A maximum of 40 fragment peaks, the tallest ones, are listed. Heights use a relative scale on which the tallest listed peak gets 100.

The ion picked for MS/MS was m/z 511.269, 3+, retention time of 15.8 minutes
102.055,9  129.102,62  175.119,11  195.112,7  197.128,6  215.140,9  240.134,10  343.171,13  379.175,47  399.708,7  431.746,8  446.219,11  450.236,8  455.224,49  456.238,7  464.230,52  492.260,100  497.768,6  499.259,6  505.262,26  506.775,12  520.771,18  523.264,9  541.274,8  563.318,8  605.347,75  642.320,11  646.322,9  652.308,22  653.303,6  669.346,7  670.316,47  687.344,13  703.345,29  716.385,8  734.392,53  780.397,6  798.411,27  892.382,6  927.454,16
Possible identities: {"EGRPTEKEILTCR": "firm"}
PTMs: none; Monoisotopic mass: 1530.7824 Da; Intensity explained: 74%; Bonds covered: 8 of 12; Observed mass: 1530.785 Da; Residues whose order the peaks leave open: E1-R3, P4-T5, T11-C12
What each peak is:
  492.260 y4
  605.347 y5
  734.392 y6
  464.230 b8^2+
  455.224 b8-H2O^2+
  379.175 y3
  670.316 b6
  798.411 b7
  505.262 precursor-H2O^3+
  652.308 b6-H2O
  520.771 b9^2+
  927.454 b8
  343.171 b3
  175.119 y1
  642.320 a6
  102.055 a1
  523.264 b5-H2O
  215.140 LT internal
  431.746 y7^2+
  541.274 b5
  399.708 b7^2+
  780.397 b7-H2O
  197.128 LT-H2O internal

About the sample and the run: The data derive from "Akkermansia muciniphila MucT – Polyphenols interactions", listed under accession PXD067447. The analysed material came from Akkermansia muciniphila ATCC BAA-835. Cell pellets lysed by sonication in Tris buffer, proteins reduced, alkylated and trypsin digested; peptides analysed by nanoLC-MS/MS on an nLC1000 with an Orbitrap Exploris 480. Recorded for this sample: strain: MucT (ATCC BAA-835); material: cells; medium: basal medium; treatment: vehicle control; time: 12 h. The proteins underwent trypsin digestion. Data were collected with HCD fragmentation on Orbitrap Exploris 480.